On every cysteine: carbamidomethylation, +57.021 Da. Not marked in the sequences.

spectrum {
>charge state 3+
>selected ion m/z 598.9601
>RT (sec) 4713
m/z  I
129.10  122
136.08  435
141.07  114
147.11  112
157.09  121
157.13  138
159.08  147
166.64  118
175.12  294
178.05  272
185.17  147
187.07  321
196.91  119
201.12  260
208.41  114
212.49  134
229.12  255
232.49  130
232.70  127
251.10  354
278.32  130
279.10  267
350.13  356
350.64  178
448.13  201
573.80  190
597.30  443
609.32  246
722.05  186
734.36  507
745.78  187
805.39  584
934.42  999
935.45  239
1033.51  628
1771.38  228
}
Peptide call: ADIDYALVEAHTTYGR
Confidence: near certain, 99%
Close rivals: nothing close
Modifications: none
Chemical formula: C79H119N21O27
Monoisotopic mass: 1793.8584 Da
Precursor mass error: +0.0 ppm
Intensity explained: 67%
Bond coverage: 9 of 15
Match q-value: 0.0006
Residues the ladder does not order: A1-D2, I3-Y5, T12-G15
Identified fragments: Y immonium 136.08 | a2 159.08 | y1 175.12 | b2 187.07 | int. DI-28 201.12 | int. DI 229.12 | int. DY-28 251.10 | int. DY 279.10 | int. DYA 350.13 | y10^2 573.80 | y5 597.30 | y11^2 609.32 | y6 734.36 | y7 805.39 | y8 934.42 | y9 1033.51

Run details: Protease: trypsin. Instrument: Q Exactive; fragmentation: HCD.